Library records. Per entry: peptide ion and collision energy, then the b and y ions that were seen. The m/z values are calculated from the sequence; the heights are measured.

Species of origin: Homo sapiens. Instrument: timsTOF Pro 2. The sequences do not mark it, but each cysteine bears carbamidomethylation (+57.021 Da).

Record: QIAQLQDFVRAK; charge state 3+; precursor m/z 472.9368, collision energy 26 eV
310.698   42% (y5++);
432.240   48% (y7++);
473.319   35% (y4);
488.782   38% (y8++);
552.812   37% (y9++);
554.330   21% (b5);
588.330   100% (y10++);
620.388   8% (y5);
635.849   20% (b11++);
644.872   45% (y11++);
682.388   4% (b6);
735.415   20% (y6);
863.473   33% (y7);
1175.653   22% (y10)

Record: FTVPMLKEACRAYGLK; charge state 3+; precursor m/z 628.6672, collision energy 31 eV
249.123   8% (b2);
348.192   6% (b3);
469.747   19% (y8++);
480.282   3% (y4);
534.269   11% (y9++);
589.291   14% (b10++);
598.316   15% (y10++);
654.858   19% (y11++);
689.369   6% (b6);
707.420   6% (y6);
720.379   21% (y12++);
768.905   100% (y13++);
784.392   11% (b13++);
812.902   16% (b14++);
818.439   23% (y14++);
867.451   10% (y7);
868.963   11% (y15++);
869.444   5% (b15++);
938.488   4% (y8);
946.507   8% (b8);
1067.530   4% (y9);
1195.625   6% (y10);
1308.709   4% (y11);
1439.750   1% (y12);
1536.802   6% (y13)

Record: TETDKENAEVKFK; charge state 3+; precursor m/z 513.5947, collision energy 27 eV
231.098   52% (b2);
294.181   61% (y2);
361.216   11% (y6++);
409.680   56% (b7++);
422.276   49% (y3);
482.759   29% (y8++);
521.345   41% (y4);
546.806   53% (y9++);
604.320   92% (y10++);
650.387   35% (y5);
654.843   100% (y11++);
719.365   57% (y12++);
721.424   36% (y6);
818.353   21% (b7);
835.467   34% (y7);
889.390   49% (b8);
964.510   44% (y8)

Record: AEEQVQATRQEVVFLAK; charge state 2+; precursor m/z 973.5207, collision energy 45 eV
330.130   77% (b3);
458.188   83% (b4);
577.371   38% (y5);
676.439   100% (y6);
685.315   88% (b6);
1261.726   21% (y11);
1369.671   68% (b12)

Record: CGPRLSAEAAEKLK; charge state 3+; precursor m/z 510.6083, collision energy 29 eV
218.059   26% (b2);
260.197   58% (y2);
330.208   51% (y6++);
336.168   50% (b6++);
371.687   42% (b7++);
388.292   48% (y3);
436.208   79% (b8++);
471.213   21% (b4);
471.727   34% (b9++);
473.764   48% (y9++);
517.334   63% (y4);
530.306   48% (y10++);
584.297   54% (b5);
588.372   90% (y5);
608.356   60% (y11++);
635.814   44% (b12++);
656.883   37% (y12++);
659.409   25% (y6);
671.329   100% (b6);
685.394   62% (y13++);
692.356   60% (b13++);
742.366   69% (b7);
788.451   32% (y7);
859.488   38% (y8);
871.409   56% (b8);
942.446   23% (b9);
946.520   36% (y9);
1013.483   28% (b10);
1059.604   44% (y10);
1142.526   17% (b11);
1270.621   30% (b12)

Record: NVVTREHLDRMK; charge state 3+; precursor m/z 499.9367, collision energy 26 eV
331.686   23% (y5++);
434.254   17% (y3);
549.281   2% (y4);
593.311   20% (y9++);
642.846   100% (y10++);
662.365   17% (y5);
676.349   28% (b11++);
692.380   23% (y11++);
699.378   12% (b6);
799.424   18% (y6);
836.437   14% (b7)

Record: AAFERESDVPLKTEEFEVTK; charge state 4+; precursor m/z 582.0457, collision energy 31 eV
290.150   54% (b3);
347.229   41% (y3);
476.271   42% (y4);
555.787   64% (y9++);
575.294   56% (b5);
612.330   65% (y10++);
623.340   91% (y5);
660.856   76% (y11++);
672.351   74% (b12++);
710.390   52% (y12++);
752.383   100% (y6);
875.941   51% (y15++);
881.425   15% (y7);
906.395   98% (b8);
982.473   41% (y8);
1005.464   54% (b9);
1039.507   39% (b18++);
1110.568   17% (y9);
1215.600   29% (b11);
1223.652   25% (y10)

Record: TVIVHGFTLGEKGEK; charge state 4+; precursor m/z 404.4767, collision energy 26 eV
333.177   59% (y3);
461.272   66% (y4);
533.282   100% (y10++);
601.812   68% (y11++);
647.336   75% (y6);
651.346   19% (y12++);
757.422   42% (y14++);
760.420   32% (y7);
861.468   48% (y8);
1008.536   32% (y9);
1065.557   47% (y10)